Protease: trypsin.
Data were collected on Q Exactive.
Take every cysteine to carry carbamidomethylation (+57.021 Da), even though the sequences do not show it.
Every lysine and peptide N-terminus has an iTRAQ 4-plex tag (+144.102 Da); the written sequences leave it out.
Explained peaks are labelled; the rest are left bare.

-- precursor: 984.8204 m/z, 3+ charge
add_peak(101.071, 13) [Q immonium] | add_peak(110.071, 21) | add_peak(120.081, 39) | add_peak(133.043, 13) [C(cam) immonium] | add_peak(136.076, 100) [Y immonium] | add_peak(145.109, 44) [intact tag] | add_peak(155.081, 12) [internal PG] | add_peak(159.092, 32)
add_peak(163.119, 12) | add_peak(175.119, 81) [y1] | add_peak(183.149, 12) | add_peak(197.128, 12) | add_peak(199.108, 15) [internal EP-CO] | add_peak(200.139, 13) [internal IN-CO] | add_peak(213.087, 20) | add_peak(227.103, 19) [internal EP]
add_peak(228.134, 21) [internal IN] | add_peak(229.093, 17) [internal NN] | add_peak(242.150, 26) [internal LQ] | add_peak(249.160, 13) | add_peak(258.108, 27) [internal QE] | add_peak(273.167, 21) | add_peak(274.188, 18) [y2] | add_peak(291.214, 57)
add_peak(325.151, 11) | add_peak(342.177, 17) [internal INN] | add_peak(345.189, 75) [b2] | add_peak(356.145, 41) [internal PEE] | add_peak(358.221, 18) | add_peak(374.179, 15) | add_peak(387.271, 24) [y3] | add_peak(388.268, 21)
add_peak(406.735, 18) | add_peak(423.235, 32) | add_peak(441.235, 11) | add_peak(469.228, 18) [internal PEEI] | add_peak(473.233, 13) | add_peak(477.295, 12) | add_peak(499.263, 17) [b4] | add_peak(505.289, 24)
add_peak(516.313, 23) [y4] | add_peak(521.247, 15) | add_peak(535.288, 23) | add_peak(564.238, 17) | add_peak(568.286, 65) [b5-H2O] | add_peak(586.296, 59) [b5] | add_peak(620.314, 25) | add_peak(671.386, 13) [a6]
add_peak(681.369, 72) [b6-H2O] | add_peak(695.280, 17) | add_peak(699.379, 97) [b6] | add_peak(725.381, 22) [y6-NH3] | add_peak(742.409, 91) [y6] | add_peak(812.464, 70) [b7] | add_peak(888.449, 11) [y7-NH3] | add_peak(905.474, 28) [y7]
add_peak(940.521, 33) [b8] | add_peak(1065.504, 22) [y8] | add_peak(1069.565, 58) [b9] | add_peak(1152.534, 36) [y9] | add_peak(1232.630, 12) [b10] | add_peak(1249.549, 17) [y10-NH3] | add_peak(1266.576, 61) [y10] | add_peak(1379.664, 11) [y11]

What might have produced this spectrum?
* AEPGSILQEYINNINSCYPEEIVR (99%)

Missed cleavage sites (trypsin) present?
No missed sites.